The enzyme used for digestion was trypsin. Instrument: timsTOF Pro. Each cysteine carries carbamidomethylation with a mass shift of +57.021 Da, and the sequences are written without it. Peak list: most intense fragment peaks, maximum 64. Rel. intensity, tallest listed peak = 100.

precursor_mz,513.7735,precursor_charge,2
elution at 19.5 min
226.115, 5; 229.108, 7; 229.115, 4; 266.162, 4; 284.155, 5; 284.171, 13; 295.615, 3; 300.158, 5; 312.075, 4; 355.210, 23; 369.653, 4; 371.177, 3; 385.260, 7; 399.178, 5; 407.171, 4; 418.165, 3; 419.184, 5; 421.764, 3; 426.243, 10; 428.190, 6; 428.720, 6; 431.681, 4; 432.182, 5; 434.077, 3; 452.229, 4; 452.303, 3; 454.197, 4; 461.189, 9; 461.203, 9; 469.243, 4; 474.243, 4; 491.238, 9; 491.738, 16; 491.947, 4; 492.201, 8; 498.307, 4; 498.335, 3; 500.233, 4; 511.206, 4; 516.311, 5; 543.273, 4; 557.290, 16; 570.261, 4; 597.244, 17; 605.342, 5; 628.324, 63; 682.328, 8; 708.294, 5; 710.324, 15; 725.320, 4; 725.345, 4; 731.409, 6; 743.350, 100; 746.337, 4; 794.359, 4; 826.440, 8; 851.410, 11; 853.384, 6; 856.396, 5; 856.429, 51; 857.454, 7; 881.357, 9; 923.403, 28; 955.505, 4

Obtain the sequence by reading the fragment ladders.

With m/z 513.7735 and charge 2+, the precursor has a neutral mass of 1025.532 Da.

For the y series, read from the C-terminus and start from water plus a proton (19.018):
y2 284.171: +265.153 = a gap consistent with H + K
y3 355.210: +71.039 = A
y4 426.243: +71.033 = A
y5 557.290: +131.047 = M
y6 628.324: +71.034 = A
y7 743.350: +115.026 = D
y8 856.429: +113.079 = L/I
y9 955.505: +99.076 = V
Going from the last y ion to the whole peptide (MH+): 71.03 = A

These singly charged ions give only part of the sequence: AVLDAMAA[265.153 Da]. I and L are not distinguished.

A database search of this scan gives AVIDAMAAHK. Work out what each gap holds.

- HK: calculated 265.154, observed 265.153
Calculated mass 1025.533 Da; observed 1025.532 Da.

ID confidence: very strong, 99%
Identified fragments:
- y7, 743.350
- y6, 628.324
- y8, 856.429
- y3, 355.210
- y5, 557.290
- y2, 284.171
- y4, 426.243
- y8^2, 428.720
- y7-18, 725.345
- y2-18, 266.162
- y9, 955.505
- y9-18^2, 469.243